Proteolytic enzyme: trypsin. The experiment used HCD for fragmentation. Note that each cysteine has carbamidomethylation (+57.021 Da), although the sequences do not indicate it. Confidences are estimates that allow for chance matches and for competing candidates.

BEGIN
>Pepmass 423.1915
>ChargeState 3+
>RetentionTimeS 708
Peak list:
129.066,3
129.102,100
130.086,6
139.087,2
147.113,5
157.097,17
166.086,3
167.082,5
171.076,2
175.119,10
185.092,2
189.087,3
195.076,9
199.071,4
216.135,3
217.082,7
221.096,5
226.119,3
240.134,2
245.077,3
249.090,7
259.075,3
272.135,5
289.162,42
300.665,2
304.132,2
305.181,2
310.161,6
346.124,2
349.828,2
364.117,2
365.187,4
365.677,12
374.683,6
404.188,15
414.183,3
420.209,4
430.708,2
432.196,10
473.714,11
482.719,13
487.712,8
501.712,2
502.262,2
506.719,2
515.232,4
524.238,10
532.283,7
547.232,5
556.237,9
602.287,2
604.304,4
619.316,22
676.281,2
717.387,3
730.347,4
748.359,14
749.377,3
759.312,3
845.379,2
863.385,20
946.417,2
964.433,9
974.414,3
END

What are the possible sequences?
GVM(+15.99)TDESKDNR [0.99]

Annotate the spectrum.
a2 129.102, b2-18 139.087, b2 157.097, y1 175.119, internal TD-28 189.087, internal TD-18 199.071, internal SK 216.135, internal TD 217.082, internal M(+15.99)T-28 221.096, b3-64 240.134, internal DE 245.077, internal M(+15.99)T 249.090, y2-17 272.135, y2 289.162, b3 304.132, y5^2 310.161, internal TDE 346.124, internal M(+15.99)TD 364.117, y6-18^2 365.677, y6^2 374.683, y3 404.188, y7^2 432.196, y8-18^2 473.714, y8^2 482.719, y9-64^2 524.238, y4 532.283, b10^2 547.232, y9^2 556.237, y5-17 602.287, y5 619.316, y6-18 730.347, y6 748.359, y7-18 845.379, y7 863.385, y8-18 946.417, y8 964.433

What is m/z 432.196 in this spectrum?
The annotation at m/z 432.196 is y7^2, which stands for the last 7 residues (DESKDNR), charge 2+.

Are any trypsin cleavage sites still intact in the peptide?
1 skipped, after K8.